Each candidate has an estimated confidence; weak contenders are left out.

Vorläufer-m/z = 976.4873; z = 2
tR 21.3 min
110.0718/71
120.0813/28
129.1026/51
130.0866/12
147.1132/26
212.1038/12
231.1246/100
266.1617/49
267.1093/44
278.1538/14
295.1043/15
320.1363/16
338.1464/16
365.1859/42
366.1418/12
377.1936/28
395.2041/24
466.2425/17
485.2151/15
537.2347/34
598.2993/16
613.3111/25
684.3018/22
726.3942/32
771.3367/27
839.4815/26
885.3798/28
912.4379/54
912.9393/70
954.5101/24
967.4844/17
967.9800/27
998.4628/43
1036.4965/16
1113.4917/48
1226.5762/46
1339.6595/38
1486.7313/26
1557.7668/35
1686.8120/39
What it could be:
  KHEAFLLDLNSFGDSMK (99%)
Mods: none
Chemical formula: C87H134N22O27S
Calculated mass: 1950.9509 Da
Bonds covered: 15 of 16
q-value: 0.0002
Order taken from the database: G13-D14
Fragment ions: 110.0718 [H immonium], 120.0813 [F immonium], 129.1026 [y1-18], 130.0866 [y1-17], 147.1132 [y1], 266.1617 [b2], 267.1093 [int HE], 278.1538 [y2], 320.1363 [int HEA-18], 338.1464 [int HEA], 365.1859 [y3], 377.1936 [b3-18], 395.2041 [b3], 466.2425 [b4], 485.2151 [int HEAF], 537.2347 [y5], 613.3111 [b5], 684.3018 [y6], 726.3942 [b6], 771.3367 [y7], 839.4815 [b7], 885.3798 [y8], 912.4379 [y16(2+)], 912.9393 [y16(2+) isotope], 954.5101 [b8], 967.4844 [parent-18(2+)], 967.9800 [parent-17(2+)], 998.4628 [y9], 1113.4917 [y10], 1226.5762 [y11], 1339.6595 [y12], 1486.7313 [y13], 1557.7668 [y14], 1686.8120 [y15]

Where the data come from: Enzyme used for proteolysis: trypsin. Instrument | Q Exactive Plus.